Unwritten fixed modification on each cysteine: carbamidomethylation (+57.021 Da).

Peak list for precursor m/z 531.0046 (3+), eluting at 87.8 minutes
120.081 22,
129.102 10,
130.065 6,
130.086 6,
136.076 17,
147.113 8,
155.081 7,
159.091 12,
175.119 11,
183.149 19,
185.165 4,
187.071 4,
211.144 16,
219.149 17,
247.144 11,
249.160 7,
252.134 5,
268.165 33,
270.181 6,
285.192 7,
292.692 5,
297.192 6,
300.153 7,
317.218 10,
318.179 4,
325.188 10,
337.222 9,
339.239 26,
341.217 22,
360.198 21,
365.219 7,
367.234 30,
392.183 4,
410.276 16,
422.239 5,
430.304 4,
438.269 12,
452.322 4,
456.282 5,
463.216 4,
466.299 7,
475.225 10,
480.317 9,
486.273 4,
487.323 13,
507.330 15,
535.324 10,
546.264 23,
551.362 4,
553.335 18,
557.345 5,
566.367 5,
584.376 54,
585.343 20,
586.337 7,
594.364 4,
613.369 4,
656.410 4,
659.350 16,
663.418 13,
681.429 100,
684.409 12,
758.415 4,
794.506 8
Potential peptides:
* VFAPLGVLLPPGLGLK (50%)
* VFAPLGVLLPPGIGLK (50%)
Leucine and isoleucine cannot be told apart here.
Observed mass: 1589.992 Da
Interpreted peaks (first sequence):
  120.081 immonium F
  129.102 y1-H2O
  130.086 y1-NH3
  147.113 y1
  219.149 a2
  247.144 b2
  252.134 internal-PPG
  268.165 internal-PLG
  270.181 internal-LGV
  292.692 y6 2+
  317.218 y3
  318.179 b3
  325.188 internal-PGLG
  341.217 y7 2+
  365.219 internal-LPPG
  367.234 internal-PLGV
  422.239 internal-PPGLG
  430.304 y4
  438.269 internal-PGLGL
  480.317 internal-PLGVL
  487.323 y5
  535.324 internal-PPGLGL
  557.345 a6
  584.376 y6
  585.343 b6
  656.410 a7
  681.429 y7
  684.409 b7
  794.506 y8

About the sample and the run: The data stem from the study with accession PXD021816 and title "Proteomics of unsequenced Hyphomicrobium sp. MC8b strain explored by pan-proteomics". Species: Hyphomicrobium sp. MC8b. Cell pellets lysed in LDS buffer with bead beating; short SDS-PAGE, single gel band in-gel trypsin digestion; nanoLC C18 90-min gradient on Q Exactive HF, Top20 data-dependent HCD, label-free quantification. enzyme=trypsin. Mass spectrometer used: Q Exactive HF.